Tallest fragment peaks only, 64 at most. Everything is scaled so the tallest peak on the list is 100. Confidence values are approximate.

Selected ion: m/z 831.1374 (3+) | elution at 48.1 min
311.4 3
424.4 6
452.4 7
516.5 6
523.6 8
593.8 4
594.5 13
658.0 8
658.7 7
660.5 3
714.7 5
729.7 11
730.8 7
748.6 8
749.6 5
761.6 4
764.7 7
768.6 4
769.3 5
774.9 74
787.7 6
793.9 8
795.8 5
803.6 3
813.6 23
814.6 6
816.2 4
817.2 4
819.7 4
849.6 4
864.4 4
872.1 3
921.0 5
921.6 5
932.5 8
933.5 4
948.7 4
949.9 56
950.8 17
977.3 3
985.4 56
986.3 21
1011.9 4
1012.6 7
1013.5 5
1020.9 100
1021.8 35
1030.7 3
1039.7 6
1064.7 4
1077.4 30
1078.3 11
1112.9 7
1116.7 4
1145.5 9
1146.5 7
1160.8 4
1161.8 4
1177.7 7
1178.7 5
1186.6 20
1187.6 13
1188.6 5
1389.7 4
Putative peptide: LGPALAAGNTVVLKPAEQTPMTALK, probability 99%
Modified residues: none; Elemental formula: C111H191N29O33S; Calculated mass: 2490.3880 Da; Share of listed intensity explained: 54%; Bonds covered: 14 of 24; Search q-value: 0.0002; From protein: Aldehyde dehydrogenase domain-containing protein (CHLRE_12g500150v5, A0A2K3D399); Species: Chlamydomonas reinhardtii; Order not fixed by the main ion series: L1-P3, G8-N9, P15-Q18, P20-M21, T22-A23, L24-K25
Identified fragments: 660.5: y6, 761.6: y7, 1186.6: y11, 658.0: y12(2+), 714.7: y13(2+), 813.6: y15(2+), 864.4: y16(2+), 949.9: y18(2+), 985.4: y19(2+), 1020.9: y20(2+), 1077.4: y21(2+), 1112.9: y22(2+), 452.4: b5, 523.6: b6, 594.5: b7, 1064.7: b12, 1177.7: b13, 1030.7: b21(2+), 1116.7: b23(2+), 849.6: b10-17, 948.7: b11-17, 793.9: y24(3+) or b17-17(2+), 1178.7: b13+i, 1187.6: y11+i

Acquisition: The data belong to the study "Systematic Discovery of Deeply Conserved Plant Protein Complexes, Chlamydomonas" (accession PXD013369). Sample species: Chlamydomonas reinhardtii. Recorded for this sample: run type: fraction series; material: whole cells; fraction: 50. Proteolysis: trypsin. Fragmentation used: CID. Fragment masses are of low resolution, good to about 0.5 m/z.